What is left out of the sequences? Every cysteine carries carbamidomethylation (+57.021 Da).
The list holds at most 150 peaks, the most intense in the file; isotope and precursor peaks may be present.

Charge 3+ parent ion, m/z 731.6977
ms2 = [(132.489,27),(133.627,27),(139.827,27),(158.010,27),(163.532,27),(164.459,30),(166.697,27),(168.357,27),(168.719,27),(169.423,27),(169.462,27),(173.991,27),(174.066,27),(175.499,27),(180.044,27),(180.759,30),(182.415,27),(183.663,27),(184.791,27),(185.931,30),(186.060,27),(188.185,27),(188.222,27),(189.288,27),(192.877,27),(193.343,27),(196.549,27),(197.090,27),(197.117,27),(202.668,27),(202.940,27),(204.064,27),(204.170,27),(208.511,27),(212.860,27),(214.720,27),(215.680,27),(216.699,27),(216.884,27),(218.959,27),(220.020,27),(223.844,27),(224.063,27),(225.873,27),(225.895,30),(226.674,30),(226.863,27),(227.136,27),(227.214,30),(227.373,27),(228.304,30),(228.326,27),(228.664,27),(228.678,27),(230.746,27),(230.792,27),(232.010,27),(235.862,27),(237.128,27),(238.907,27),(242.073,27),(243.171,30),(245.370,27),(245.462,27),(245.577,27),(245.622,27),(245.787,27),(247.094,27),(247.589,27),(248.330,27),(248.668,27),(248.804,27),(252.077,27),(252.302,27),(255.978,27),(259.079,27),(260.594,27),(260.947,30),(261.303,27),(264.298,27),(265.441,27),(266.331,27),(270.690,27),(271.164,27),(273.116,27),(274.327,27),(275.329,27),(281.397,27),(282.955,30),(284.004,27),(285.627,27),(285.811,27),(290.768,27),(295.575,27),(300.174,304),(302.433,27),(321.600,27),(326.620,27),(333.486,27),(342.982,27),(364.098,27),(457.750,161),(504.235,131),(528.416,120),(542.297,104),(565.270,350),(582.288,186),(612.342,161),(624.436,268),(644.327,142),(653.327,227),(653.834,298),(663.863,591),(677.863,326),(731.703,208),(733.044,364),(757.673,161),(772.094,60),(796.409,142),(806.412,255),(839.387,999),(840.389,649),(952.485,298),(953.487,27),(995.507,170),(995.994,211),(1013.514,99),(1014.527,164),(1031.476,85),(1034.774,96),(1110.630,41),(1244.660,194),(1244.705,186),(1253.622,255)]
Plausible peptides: unidentified
Measured neutral mass: 2192.071 Da

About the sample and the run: Origin (species): Nicotiana benthamiana. Proteins were subjected to digestion with trypsin.